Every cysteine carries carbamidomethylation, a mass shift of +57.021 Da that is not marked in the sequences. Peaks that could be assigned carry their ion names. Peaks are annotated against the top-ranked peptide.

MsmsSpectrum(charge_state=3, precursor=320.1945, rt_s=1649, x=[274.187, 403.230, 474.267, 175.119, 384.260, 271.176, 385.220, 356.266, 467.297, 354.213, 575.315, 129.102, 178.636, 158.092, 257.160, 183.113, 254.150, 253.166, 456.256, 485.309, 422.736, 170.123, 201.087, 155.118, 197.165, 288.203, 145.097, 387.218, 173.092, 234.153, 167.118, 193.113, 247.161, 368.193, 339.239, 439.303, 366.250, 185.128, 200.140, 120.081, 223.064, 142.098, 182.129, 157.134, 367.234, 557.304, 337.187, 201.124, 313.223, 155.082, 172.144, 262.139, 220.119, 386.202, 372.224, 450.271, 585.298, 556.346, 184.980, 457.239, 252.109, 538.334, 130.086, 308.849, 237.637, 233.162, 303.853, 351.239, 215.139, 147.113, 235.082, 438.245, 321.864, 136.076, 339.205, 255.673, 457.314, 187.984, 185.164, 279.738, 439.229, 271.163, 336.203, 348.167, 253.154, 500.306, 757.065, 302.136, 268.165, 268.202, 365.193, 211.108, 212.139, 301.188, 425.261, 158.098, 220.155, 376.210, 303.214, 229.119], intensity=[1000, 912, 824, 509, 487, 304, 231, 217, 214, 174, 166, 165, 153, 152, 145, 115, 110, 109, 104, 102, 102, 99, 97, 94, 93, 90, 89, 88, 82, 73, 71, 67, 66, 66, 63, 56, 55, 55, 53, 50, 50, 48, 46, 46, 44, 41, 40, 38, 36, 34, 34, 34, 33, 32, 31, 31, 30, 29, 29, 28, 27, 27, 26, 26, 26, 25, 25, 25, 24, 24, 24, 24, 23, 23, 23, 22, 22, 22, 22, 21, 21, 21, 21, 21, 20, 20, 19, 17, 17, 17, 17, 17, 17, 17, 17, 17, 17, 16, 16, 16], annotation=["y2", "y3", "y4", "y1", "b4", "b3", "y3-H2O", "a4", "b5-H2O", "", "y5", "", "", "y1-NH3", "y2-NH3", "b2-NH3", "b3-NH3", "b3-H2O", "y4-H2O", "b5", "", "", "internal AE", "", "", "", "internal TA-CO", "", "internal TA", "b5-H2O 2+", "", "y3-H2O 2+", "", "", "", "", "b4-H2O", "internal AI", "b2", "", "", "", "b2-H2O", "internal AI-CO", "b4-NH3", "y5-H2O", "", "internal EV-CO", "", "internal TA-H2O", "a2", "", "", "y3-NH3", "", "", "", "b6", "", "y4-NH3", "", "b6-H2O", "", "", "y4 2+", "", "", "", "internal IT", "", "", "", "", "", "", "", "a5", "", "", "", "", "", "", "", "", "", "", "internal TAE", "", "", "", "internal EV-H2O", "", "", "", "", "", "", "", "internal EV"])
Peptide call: KAAITAEVR
Assignment confidence: near certain, 99%
Mods: none; Molecular formula: C41H75N13O13; Precursor error: +1.0 ppm; Explained intensity: 73%; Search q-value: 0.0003; Measured neutral mass: 957.562 Da; Residues the ladder does not order: K1-A2

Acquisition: The protease used was trypsin. The mass spectrometer was Q Exactive HF.